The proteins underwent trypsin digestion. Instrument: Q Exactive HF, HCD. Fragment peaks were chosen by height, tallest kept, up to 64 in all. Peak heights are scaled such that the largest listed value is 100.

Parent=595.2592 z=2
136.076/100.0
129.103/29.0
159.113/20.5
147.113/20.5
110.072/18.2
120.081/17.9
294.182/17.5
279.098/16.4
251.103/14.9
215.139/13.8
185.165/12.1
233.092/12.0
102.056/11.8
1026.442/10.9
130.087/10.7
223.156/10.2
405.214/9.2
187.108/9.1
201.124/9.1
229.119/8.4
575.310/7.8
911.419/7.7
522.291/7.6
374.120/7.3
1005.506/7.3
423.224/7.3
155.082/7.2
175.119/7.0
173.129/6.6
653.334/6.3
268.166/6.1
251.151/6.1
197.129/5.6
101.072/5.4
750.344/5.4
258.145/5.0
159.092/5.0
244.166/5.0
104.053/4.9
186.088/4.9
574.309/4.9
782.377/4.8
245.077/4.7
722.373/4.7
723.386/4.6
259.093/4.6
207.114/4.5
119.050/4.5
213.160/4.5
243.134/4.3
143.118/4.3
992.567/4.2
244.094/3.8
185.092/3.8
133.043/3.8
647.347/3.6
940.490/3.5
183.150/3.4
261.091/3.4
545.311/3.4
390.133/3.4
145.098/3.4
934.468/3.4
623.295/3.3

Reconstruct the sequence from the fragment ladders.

For precursor m/z 595.2592 and charge 2+: neutral mass 1188.504 Da.

y ladder, starting at 19.018 for water plus a proton, read from the C-terminus:
y1 147.113: +128.095 = K
y2 294.182: +147.069 = F
y3 423.224: +129.042 = E
y4 522.291: +99.067 = V
y5 653.334: +131.043 = M
y6 782.377: +129.043 = E
y7 911.419: +129.042 = E
y8 1026.442: +115.023 = D
From the last y ion to the whole peptide (MH+): 163.07 = Y

The match is YDEEMVEFK (calculated mass 1188.501 Da).

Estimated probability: 99%
Peak identities: 102.056: immonium E, 104.053: immonium M, 120.081: immonium F, 129.103: y1-H2O, 130.087: y1-NH3, 136.076: immonium Y, 147.113: y1, 201.124: internal VE-CO, 229.119: internal VE, 245.077: internal DE, 251.103: a2, 259.093: internal EE, 261.091: b2-H2O, 279.098: b2, 294.182: y2, 374.120: internal DEE, 390.133: b3-H2O, 405.214: y3-H2O, 423.224: y3, 522.291: y4, 653.334: y5, 782.377: y6, 911.419: y7, 1026.442: y8